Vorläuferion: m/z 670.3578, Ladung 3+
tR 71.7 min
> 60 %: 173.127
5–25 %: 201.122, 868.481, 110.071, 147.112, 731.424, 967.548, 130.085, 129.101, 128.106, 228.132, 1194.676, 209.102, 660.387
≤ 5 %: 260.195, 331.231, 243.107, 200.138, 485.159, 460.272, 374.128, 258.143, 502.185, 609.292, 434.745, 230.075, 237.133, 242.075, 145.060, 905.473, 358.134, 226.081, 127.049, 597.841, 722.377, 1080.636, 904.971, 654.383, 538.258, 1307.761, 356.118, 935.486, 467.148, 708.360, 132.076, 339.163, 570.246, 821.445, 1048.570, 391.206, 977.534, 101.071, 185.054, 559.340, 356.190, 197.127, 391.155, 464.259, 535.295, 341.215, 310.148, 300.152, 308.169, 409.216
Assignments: 147.112: y1, 260.195: y2, 331.231: y3, 460.272: y4, 559.340: y5, 660.387: y6, 731.424: y7, 868.481: y8, 434.745: y8 2+, 967.548: y9, 1080.636: y10, 1194.676: y11, 597.841: y11 2+, 1307.761: y12, 654.383: y12 2+, 904.971: y17 2+, 201.122: b2, 258.143: b3, 129.101: y1-H2O, 130.085: y1-NH3, 173.127: a2, 127.049: int(GS-H2O), 145.060: int(GS), 200.138: int(IN-CO), 209.102: int(HA), 228.132: int(IN), 230.075: int(DN), 237.133: int(VH), 243.107: int(NQ), 300.152: int(VEA), 308.169: int(VHA), 310.148: int(HAT), 341.215: int(INI), 356.190: int(NQI), 358.134: int(DNQ), 374.128: int(GSDN), 409.216: int(VHAT), 464.259: int(NIVH), 101.071: imm. Q, 110.071: imm. H, 905.473: y17 2+ 13C
Best candidate: SLGSDNQINIVHATVEALK 99%
Molecular formula: C86H145N25O30; Precursor mass error: -3.7 ppm; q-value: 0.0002; Source protein: Small ribosomal subunit protein uS5 (rpsE, P46790); Position in protein: 150-168; Protein's organism: Streptomyces coelicolor; Residues the ladder does not order: S1-L2, S4-Q7

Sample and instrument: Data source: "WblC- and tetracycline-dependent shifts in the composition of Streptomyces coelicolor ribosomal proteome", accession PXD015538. The sample derives from Streptomyces coelicolor A3(2). Digest: trypsin. The measurements used Q Exactive as the mass spectrometer and HCD for fragmentation.